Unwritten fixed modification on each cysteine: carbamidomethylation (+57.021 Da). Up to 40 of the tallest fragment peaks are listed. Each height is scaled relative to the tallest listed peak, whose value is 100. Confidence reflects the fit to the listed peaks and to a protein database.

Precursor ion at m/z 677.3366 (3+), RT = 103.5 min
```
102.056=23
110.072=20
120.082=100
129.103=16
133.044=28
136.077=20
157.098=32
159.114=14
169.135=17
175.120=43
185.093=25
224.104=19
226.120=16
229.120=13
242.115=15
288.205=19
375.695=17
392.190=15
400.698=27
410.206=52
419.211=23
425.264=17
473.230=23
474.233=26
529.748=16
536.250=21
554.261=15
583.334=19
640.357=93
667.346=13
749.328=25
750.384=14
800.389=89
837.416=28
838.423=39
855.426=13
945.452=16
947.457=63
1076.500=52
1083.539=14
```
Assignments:
y1 +R: 175.120
y2 +L: 288.205
y3 +H: 425.264
y5 +GT: 583.334
y6 +G: 640.357
y7 +C: 800.389
y7++: 400.698
y8 +F: 947.457
y8++: 474.233
y9 +E: 1076.500
b2 +PS: 185.093
b3 +G: 242.115
b5 +PA: 410.206
b7 +GS: 554.261
b8 +L: 667.346
b10 +TS: 855.426
b12 +VE: 1083.539
y9-H2O++: 529.748
b3-H2O: 224.104
b7-H2O: 536.250
b9-H2O: 750.384
b10-H2O: 837.416
a2: 157.098
int. GPA: 226.120
int. VE: 229.120
imm(E): 102.056
imm(H): 110.072
imm(F): 120.082
imm(C(cam)): 133.044
Peptide call: PSGPAGSLTSVEFCGGTHLR
P(correct): 99%
Share of listed intensity explained: 80%; Backbone bonds with an ion: 14 of 19; Organism: Homo sapiens; Measured neutral mass: 2028.988 Da; Order not fixed by the main ion series: P1-S2, P4-A5, G6-S7, T9-S10, G16-T17

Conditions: This sample is of Homo sapiens origin. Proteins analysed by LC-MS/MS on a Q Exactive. Recorded for this sample: method: Q Exactive, LC-MS/MS. Precursor fragmentation: HCD.